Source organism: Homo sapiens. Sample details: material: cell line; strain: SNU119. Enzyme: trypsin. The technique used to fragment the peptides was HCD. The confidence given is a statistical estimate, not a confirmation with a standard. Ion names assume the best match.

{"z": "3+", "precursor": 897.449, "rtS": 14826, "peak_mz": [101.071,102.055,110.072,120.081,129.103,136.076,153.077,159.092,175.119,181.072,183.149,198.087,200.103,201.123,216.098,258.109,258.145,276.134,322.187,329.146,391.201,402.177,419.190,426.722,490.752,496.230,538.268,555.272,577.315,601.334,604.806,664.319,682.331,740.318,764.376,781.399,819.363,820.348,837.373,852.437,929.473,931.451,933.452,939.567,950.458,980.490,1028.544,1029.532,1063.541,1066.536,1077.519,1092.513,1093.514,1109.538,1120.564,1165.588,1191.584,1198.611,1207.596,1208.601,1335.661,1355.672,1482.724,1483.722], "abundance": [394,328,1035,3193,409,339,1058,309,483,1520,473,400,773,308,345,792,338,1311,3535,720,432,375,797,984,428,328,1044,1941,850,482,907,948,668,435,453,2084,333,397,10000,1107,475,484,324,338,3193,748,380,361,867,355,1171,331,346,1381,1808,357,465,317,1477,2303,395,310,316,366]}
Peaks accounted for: 175.12 (y1+ +R), 322.19 (y2+ +F), 538.27 (y4+ +TD), 740.32 (y6+ +SD), 837.37 (y7+ +P), 419.19 (y7++), 950.46 (y8+ +I), 1063.54 (y9+ +I), 1120.56 (y10+ +G), 1207.60 (y11+ +S), 1335.66 (y12+ +Q), 1482.72 (y13+ +F), 181.07 (b1+ +[Carbamyl]-H), 496.23 (b4+ +PFA), 682.33 (b6+ +SV), 781.40 (b7+ +V), 391.20 (b7++), 852.44 (b8+ +A), 426.72 (b8++), 980.49 (b9+ +Q), 490.75 (b9++), 1109.54 (b10+ +E), 555.27 (b10++), 1208.60 (b11+ +V), 604.81 (b11++), 1355.67 (b12+ +F), 1483.72 (b13+ +Q), 819.36 (y7-H2O+), 820.35 (y7-NH3+), 664.32 (b6-H2O+), 1092.51 (b10-NH3+), 1191.58 (b11-NH3+), 153.08 (a1+), 198.09 (int QS-H2O), 200.10 (int AQ), 216.10 (int QS), 258.11 (int QE), 258.15 (int ASV), 276.13 (int FQ), 329.15 (int AQE), 601.33 (int PFASVV), 101.07 (immonium Q), 102.06 (immonium E), 110.07 (immonium H), 120.08 (immonium F), 1093.51 (b10-NH3+ isotope)
Suggested sequence: [Carbamyl]-HPFASVVAQEVFQSGIIPSDTDFR (secure, 99%)
Modified residues: carbamylation on the N-terminus
Formula: C121H180N32O38
Calculated mass: 2689.3136 Da
Backbone bonds with an ion: 18 of 23
Protein match: Endoplasmic reticulum metallopeptidase 1 (ERMP1, Q7Z2K6)
Residues: 308-331
Residues the ladder does not order: P2-A4, S5-V6, S19-D20, T21-D22